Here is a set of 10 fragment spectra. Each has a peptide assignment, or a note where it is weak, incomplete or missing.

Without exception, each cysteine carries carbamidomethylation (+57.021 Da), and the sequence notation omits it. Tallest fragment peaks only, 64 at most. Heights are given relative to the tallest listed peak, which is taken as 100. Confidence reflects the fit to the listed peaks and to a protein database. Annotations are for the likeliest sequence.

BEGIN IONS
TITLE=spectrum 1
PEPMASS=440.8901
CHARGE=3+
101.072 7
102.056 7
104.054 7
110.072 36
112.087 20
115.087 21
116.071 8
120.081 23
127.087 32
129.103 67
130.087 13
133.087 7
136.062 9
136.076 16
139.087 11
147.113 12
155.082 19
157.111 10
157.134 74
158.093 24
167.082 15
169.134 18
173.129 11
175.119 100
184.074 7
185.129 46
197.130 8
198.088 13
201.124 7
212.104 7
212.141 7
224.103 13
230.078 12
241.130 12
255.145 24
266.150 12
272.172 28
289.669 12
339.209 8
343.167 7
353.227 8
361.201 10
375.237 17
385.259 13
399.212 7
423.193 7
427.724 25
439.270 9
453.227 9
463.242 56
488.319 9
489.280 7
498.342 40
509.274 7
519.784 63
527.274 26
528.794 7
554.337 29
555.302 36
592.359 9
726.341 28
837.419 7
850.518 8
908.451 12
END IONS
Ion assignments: imm R-NH3 (112.087); y1-H2O (157.111); a2 (157.134); y1-NH3 (158.093); y1 (175.119); b2 (185.129); y2 (361.201); y6-H3PO4++ (399.212); y7-H3PO4++ (427.724); y8-H3PO4++ (463.242); y9-H3PO4++ (519.784); y4-H3PO4 (527.274); y10-H3PO4++ (555.302)
Match: LALAGNRPS(ph)WR 99%
Mods: phosphorylation on S9

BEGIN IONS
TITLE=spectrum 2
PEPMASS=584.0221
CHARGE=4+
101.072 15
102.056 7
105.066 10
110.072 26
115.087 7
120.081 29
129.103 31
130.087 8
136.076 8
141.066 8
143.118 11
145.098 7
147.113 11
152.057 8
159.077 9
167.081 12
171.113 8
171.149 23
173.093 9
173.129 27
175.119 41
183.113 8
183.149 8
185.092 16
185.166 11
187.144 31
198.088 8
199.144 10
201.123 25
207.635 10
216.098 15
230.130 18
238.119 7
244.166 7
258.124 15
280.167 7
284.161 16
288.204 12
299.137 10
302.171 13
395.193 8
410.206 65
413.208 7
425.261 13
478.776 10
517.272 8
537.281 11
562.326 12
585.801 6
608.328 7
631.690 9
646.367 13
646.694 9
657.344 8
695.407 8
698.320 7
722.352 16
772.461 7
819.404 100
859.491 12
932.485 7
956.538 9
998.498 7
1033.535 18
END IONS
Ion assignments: no assignments
Match: none found

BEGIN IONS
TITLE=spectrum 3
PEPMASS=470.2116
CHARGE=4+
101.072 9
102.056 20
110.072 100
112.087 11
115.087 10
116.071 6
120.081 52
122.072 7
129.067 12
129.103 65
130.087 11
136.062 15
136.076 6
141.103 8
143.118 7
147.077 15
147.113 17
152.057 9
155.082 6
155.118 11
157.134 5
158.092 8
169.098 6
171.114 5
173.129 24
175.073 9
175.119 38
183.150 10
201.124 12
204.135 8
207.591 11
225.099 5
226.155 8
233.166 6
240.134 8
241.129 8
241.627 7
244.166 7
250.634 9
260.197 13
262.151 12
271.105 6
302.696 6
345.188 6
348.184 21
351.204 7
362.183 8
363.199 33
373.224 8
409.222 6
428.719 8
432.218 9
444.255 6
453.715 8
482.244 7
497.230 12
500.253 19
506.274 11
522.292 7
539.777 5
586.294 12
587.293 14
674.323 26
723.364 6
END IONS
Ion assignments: imm H (110.072); imm R-NH3 (112.087); a2 (147.077); int PG (155.082); y1-NH3 (158.092); int IS-CO (173.129); b2 (175.073); y1 (175.119); int IS (201.124); int HS (225.099); y4-H2O++ (241.627); y4++ (250.634); y2 (262.151); y3-H2O (345.188); b7++ (362.183); y3 (363.199); y8-H3PO4++ (428.719); b4 (432.218); b9-H2O++ (453.715); y4-H2O (482.244); b10-H3PO4++ (497.230); y4 (500.253); b6 (586.294); y5 (587.293); y6 (674.323); b7 (723.364)
Match: SSTRPGHSNS(ph)ISSHTSR 60%; alternatively SSTRPGHS(ph)NSISSHTSR 35%

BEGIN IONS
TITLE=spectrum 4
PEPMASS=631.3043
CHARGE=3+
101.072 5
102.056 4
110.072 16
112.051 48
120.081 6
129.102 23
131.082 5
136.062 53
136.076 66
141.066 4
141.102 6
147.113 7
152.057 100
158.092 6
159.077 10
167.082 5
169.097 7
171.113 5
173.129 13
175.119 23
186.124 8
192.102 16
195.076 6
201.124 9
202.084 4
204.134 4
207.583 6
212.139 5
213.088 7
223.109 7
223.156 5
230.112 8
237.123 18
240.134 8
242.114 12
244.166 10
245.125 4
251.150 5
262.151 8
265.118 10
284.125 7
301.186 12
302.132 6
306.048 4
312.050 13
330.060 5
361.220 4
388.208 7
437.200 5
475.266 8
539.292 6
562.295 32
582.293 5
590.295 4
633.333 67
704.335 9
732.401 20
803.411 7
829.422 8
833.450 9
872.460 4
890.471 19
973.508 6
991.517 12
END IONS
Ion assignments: imm Q (101.072); imm Y (136.076); y1-NH3 (158.092); y1 (175.119); a2 (237.123); y2-NH3 (245.125); y2 (262.151); b2 (265.118); y3 (361.220); y4 (475.266); y5 (562.295); y6 (633.333); b7-H3PO4 (704.335); y7 (732.401); b8-H3PO4 (803.411); y8 (833.450); y9-H2O (872.460); y9 (890.471); y10-H2O (973.508); y10 (991.517)
Match: YTGKGS(ph)QVTGTVASNVSR 95%
Mods: phosphorylation on S6

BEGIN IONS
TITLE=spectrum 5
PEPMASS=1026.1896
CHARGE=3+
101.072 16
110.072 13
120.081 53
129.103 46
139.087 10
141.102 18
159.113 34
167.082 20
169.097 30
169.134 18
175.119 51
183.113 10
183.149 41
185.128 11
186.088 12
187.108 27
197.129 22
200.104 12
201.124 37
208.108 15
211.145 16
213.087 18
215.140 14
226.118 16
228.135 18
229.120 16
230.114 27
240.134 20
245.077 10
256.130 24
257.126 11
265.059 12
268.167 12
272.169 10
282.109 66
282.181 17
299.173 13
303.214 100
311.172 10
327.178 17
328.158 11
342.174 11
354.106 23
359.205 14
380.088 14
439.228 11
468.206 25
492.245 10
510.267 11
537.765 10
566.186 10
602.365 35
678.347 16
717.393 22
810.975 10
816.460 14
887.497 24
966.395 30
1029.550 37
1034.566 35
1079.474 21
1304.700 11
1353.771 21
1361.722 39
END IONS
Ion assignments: no assignments
Match: no peptide assigned

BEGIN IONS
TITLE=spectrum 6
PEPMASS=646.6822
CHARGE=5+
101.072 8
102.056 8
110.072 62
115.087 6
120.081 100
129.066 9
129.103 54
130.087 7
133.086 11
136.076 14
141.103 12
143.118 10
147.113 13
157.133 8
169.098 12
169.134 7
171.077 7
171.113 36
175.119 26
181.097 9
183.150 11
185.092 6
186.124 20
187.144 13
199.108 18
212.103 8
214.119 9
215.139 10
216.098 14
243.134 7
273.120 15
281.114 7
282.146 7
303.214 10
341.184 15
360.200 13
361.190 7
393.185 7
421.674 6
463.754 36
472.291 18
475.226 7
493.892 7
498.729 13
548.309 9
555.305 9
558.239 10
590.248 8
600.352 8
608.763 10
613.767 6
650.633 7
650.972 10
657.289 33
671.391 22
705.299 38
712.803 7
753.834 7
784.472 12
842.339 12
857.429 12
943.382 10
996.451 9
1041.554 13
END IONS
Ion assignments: no assignments
Match: no confident match

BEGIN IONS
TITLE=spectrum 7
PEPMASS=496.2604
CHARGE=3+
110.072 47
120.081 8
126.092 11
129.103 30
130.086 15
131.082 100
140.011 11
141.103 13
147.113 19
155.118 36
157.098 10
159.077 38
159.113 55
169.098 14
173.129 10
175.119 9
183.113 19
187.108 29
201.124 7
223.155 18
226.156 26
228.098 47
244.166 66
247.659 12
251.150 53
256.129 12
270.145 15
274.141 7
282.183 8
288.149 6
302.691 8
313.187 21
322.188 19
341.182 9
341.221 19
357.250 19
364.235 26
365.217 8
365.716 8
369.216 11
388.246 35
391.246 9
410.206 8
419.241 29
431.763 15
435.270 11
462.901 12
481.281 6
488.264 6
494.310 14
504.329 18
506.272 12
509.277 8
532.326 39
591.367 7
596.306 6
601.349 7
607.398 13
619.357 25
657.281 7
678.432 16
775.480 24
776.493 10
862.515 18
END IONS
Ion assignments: imm H (110.072); y1-H2O (129.103); y1-NH3 (130.086); a2 (131.082); int PA-CO (141.103); y1 (147.113); b2 (159.077); int SV-CO (159.113); int PA (169.098); int LS-CO (173.129); int LS-H2O (183.113); int SV (187.108); int LS (201.124); int LH-CO (223.155); y2-H2O (226.156); b3-H3PO4 (228.098); y2 (244.166); y4++ (247.659); int LH (251.150); int SPA (256.129); int SVS (274.141); int PAL (282.183); int ALH (322.188); b4-H3PO4 (341.182); y3 (357.250); int LHL (364.235); int SPAL (369.216); y7++ (388.246); int PALH (419.241); y8++ (431.763); int ALHL (435.270); y4 (494.310); int PALHL (532.326); y5 (607.398); y6 (678.432); y7 (775.480); y7 13C (776.493); y8 (862.515)
Match: SAS(ph)LSVSPALHLPK 65%; alternatively SASLS(ph)VSPALHLPK 30%

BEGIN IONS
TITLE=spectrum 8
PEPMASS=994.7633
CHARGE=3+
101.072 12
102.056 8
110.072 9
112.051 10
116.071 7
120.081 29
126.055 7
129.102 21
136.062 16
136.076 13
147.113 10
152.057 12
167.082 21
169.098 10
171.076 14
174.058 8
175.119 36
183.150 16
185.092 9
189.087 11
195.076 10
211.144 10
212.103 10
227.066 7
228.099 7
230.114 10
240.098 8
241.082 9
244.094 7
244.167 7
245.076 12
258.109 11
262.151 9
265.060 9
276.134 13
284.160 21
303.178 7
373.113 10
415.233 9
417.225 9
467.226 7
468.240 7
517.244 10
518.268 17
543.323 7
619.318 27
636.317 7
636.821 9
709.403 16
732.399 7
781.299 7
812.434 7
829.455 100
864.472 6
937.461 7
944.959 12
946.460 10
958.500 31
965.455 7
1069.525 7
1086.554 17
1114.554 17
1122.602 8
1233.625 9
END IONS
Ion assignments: no assignments
Match: unknown

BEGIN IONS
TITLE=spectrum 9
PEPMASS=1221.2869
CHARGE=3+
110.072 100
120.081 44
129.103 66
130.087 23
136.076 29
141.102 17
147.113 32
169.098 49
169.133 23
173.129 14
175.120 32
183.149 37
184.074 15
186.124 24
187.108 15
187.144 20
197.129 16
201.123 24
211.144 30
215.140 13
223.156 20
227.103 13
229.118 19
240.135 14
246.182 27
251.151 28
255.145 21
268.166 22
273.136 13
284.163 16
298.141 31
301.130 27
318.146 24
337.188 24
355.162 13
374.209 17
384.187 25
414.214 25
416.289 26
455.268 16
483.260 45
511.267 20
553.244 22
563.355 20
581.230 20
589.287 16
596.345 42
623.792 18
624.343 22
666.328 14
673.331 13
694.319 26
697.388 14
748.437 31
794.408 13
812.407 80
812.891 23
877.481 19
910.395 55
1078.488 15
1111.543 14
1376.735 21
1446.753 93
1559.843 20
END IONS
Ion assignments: imm H (110.072); imm F (120.081); y1-H2O (129.103); y1-NH3 (130.087); imm Y (136.076); y1 (147.113); b2-NH3 (169.098); int PI-CO (183.149); b2 (186.124); int VS (187.108); int IT-CO (187.144); int IT-H2O (197.129); int EV-CO (201.123); int PI (211.144); int IT (215.140); int HL-CO (223.156); int EP (227.103); int EV (229.118); y2 (246.182); int HL (251.151); b3-H3PO4 (255.145); int PAV (268.166); int YH-CO (273.136); int YH (301.130); int PIY (374.209); b4-H3PO4 (384.187); int IYH (414.214); y4 (416.289); b5-H3PO4 (483.260); int PIYH (511.267); a5 (553.244); y5 (563.355); b5 (581.230); b6-H3PO4 (596.345); b12-H2O++ (623.792); int PIYHL (624.343); a6 (666.328); b13-H2O++ (673.331); b6 (694.319); b7-H3PO4 (697.388); y7 (748.437); y8 (877.481); b8 (910.395); b10 (1078.488); y13 (1446.753); y14 (1559.843)
Match: KGS(ph)EVITDPAVSVVEPIYHLPEETIEGQFGLVK selected as M+1 99%
Mods: phosphorylation on S3

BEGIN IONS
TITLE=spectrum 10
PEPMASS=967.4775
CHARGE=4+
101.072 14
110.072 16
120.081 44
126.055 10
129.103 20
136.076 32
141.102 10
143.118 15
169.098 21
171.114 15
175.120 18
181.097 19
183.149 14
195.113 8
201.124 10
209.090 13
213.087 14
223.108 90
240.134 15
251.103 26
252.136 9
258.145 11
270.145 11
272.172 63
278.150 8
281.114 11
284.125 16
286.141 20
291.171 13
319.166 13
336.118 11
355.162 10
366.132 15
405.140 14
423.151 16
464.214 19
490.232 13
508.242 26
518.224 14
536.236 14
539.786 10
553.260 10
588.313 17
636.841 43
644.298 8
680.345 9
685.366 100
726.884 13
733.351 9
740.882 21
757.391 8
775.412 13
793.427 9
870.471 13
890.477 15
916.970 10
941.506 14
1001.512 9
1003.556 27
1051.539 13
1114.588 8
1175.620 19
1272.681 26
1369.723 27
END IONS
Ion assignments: no assignments
Match: none found

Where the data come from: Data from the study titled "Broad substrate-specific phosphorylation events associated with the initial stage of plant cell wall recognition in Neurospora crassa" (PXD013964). Origin (species): Neurospora crassa. Instrument = Q Exactive.